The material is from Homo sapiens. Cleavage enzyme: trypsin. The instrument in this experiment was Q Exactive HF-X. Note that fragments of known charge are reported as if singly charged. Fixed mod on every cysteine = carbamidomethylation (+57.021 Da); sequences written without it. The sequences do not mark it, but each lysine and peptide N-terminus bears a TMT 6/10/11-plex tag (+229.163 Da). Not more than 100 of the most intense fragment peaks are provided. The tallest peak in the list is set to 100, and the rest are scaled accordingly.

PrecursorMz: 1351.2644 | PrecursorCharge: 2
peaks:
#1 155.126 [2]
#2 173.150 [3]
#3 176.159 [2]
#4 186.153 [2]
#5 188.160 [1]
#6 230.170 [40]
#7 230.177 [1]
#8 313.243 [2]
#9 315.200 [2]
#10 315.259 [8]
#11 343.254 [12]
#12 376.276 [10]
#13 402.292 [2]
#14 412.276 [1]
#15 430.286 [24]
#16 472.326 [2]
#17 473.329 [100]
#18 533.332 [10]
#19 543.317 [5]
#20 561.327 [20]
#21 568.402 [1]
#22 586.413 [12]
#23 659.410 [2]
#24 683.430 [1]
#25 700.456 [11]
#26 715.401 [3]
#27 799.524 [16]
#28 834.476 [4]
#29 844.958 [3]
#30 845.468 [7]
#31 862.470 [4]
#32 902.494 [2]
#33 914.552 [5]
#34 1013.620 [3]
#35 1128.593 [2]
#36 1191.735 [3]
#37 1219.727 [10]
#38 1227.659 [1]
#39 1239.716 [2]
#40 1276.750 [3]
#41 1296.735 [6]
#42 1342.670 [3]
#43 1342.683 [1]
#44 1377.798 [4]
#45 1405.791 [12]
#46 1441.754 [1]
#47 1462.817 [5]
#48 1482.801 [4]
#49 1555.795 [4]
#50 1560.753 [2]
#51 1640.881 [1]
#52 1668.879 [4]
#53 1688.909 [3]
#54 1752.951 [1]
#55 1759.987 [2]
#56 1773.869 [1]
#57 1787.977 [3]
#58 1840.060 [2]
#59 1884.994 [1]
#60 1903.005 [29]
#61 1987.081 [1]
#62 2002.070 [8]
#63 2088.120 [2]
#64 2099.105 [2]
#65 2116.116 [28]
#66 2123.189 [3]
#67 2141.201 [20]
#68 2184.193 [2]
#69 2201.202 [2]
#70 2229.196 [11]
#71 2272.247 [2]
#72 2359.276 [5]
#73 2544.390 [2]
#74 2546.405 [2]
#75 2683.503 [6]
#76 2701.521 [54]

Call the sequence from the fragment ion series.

The precursor's neutral mass is 2700.514 Da, given m/z 1351.2644 and charge 2+.

y-ion ladder, read starting at the C-terminus, from H2O plus a proton (19.018):
y1 376.276: +357.258 = K(+229.16)
y2 473.329: +97.053 = P
y3 586.413: +113.084 = L/I
y4 700.456: +114.043 = N
y5 799.524: +99.068 = V
y6 914.552: +115.028 = D
y7 1013.620: +99.068 = V
y9 1239.716: +226.096 = a gap, perhaps E + P
y10 1296.735: +57.019 = G
y ion 1482.801: +186.066 = a gap, perhaps W, or A + D, or E + G
y ion 1840.060: +357.259 = K(+229.16)
y ion 2141.201: +301.141 = a gap that this step does not resolve
y ion 2272.247: +131.046 = M
y ion 2359.276: +87.029 = S
From the last y ion to the whole peptide (MH+): 342.25 = L/I with the terminal +229.16

Start at 1.007 (a proton) and follow the b series from the N-terminus:
b1 343.254: +342.247 = L/I with the terminal +229.16
b2 430.286: +87.032 = S
b3 561.327: +131.041 = M
b5 715.401: +154.074 = a gap, perhaps G + P
b6 862.470: +147.069 = F
b7 1219.727: +357.257 = K(+229.16)
b8 1276.750: +57.023 = G
b9 1405.791: +129.041 = E
b10 1462.817: +57.026 = G
b12 1688.909: +226.092 = a gap, perhaps E + P
b13 1787.977: +99.068 = V
b14 1903.005: +115.028 = D
b15 2002.070: +99.065 = V
b16 2116.116: +114.046 = N
b17 2229.196: +113.080 = L/I
Final b -> MH+ less water: 454.31 = a gap, perhaps K(+229.16) + P

Putting the steps together: LSM[gap 154.074]FKGEG[gap 226.092]VDVNLPK. This is not a full sequence. L stands for leucine or isoleucine, which have the same mass.

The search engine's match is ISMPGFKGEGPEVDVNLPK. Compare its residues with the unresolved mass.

- PG: calculated 154.074, observed 154.074
- PE: calculated 226.095, observed 226.092
Whole peptide: calculated 2700.513 Da, measured 2700.514.

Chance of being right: 99%
Identified fragments: 376.28 (y1 +K) | 473.33 (y2 +P) | 586.41 (y3 +L) | 700.46 (y4 +N) | 799.52 (y5 +V) | 914.55 (y6 +D) | 1013.62 (y7 +V) | 1239.72 (y9 +PE) | 1296.74 (y10 +G) | 1482.80 (y12 +GE) | 1840.06 (y13 +K) | 2141.20 (y16 +PGF) | 2272.25 (y17 +M) | 2359.28 (y18 +S) | 343.25 (b1 +I) | 430.29 (b2 +S) | 561.33 (b3 +M) | 715.40 (b5 +PG) | 862.47 (b6 +F) | 1219.73 (b7 +K) | 1276.75 (b8 +G) | 1405.79 (b9 +E) | 1462.82 (b10 +G) | 1688.91 (b12 +PE) | 844.96 (b12++) | 1787.98 (b13 +V) | 1903.01 (b14 +D) | 2002.07 (b15 +V) | 2116.12 (b16 +N) | 2229.20 (b17 +L) | 568.40 (y3-H2O) | 683.43 (y4-NH3) | 2123.19 (y16-H2O) | 412.28 (b2-H2O) | 543.32 (b3-H2O) | 1884.99 (b14-H2O) | 2099.11 (b16-NH3) | 315.26 (a1) | 402.29 (a2) | 533.33 (a3) | 834.48 (a6) | 1191.74 (a7) | 1377.80 (a9) | 1759.99 (a13) | 2088.12 (a16) | 2201.20 (a17) | 2701.52 (parent) | 659.41 (internal-PGFK) | 845.47 (internal-PGFKGE) | 230.17 (tag ion)